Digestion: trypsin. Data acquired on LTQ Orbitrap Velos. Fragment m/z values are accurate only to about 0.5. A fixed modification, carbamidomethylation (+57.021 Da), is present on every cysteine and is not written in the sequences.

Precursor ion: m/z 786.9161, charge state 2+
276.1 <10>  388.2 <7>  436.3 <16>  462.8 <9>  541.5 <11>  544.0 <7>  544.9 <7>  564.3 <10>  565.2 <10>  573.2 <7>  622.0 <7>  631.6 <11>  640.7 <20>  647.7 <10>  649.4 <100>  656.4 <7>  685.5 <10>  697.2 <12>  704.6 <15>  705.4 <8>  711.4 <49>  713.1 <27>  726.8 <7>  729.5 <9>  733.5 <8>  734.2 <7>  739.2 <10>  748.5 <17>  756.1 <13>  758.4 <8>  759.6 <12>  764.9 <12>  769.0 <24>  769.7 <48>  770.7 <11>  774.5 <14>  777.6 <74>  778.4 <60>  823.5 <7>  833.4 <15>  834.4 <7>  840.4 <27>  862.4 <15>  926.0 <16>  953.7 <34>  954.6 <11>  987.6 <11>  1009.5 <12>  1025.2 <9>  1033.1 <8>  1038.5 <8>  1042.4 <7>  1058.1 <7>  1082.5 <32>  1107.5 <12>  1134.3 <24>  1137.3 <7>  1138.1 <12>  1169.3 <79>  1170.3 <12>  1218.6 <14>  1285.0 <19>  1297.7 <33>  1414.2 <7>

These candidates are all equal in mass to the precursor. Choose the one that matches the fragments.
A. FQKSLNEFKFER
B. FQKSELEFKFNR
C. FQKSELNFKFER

Candidate B. Matched b and y ion counts: 8 for A, 17 for B and 11 for C.

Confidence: very high
Explained peaks:
y3: 436.3
y4: 564.3
y5: 711.4
y6: 840.4
y7: 953.7
y8: 1082.5
y9: 1169.3
y10: 1297.7
y10^2: 649.4
b2: 276.1
b6: 733.5
b7: 862.4
b8: 1009.5
y6-17: 823.5
precursor-18^2: 777.6
y7 iso1: 954.6
y9 iso1: 1170.3